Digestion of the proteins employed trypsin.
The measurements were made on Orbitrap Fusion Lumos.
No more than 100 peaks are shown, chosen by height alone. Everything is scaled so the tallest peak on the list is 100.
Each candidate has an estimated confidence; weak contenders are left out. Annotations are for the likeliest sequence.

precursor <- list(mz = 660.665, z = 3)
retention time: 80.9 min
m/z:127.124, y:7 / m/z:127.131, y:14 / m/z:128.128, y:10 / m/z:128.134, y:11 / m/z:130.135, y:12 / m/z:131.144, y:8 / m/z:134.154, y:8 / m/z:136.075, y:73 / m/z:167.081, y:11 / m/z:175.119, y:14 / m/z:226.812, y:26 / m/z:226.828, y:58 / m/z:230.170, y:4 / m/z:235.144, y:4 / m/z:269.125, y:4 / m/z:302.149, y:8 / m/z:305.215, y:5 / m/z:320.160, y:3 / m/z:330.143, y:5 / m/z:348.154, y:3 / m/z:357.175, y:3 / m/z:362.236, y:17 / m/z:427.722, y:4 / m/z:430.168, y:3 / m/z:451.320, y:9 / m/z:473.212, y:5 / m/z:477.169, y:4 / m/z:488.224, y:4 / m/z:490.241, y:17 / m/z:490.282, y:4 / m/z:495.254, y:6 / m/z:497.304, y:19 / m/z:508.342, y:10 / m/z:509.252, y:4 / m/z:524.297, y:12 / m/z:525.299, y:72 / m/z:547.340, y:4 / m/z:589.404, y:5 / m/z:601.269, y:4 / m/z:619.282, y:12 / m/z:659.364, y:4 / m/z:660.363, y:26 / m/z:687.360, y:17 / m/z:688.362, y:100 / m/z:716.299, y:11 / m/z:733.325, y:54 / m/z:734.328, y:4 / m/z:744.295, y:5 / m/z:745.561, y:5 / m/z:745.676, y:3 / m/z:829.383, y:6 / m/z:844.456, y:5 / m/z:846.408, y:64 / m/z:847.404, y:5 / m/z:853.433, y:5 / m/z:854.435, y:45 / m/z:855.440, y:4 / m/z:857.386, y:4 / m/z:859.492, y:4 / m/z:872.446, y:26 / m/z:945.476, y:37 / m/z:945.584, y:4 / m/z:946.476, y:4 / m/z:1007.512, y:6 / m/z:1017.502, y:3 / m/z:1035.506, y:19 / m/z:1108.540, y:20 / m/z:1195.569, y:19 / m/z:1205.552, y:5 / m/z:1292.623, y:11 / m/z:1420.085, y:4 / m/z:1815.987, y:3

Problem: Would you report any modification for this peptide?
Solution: Yes. On the peptide: a TMTpro tag on the N-terminus.

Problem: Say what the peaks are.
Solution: reporter ion 127.12; reporter ion 127.13; reporter ion 128.13; reporter ion 128.13; reporter ion 130.14; reporter ion 131.14; reporter ion 134.15; Imm-Y 136.08; y1+ 175.12; intact tag 305.22; YPS-H2O internal 330.14; YPS internal 348.15; LNE internal 357.18; b1+ 362.24; NEW internal 430.17; y3-NH3+ 473.21; y3+ 490.24; a2+ 497.30; b2+ 525.30; y4-H2O+ 601.27; y4+ 619.28; b3+ 688.36; y5-NH3+ 716.30; y5+ 733.33; y5+ 13C 734.33; y6-NH3+ 829.38; a5+ 844.46; y6+ 846.41; y6+ 13C 847.40; b5-H2O+ 854.44; b5-H2O+ 13C 855.44; b5+ 872.45; y7+ 945.48; y7+ 13C 946.48; a6+ 1007.51; b6-H2O+ 1017.50; b6+ 1035.51; y8+ 1108.54; y9+ 1195.57; y10+ 1292.62

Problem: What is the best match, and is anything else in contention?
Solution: {"(tmtpro)-GYYPSYVLNEWER": "99%"}

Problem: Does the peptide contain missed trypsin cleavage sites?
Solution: The peptide contains none.

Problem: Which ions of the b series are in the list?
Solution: b1, b2, b3, b5 and b6.

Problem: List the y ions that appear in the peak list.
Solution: y1, y3, y4, y5, y6, y7, y8, y9 and y10.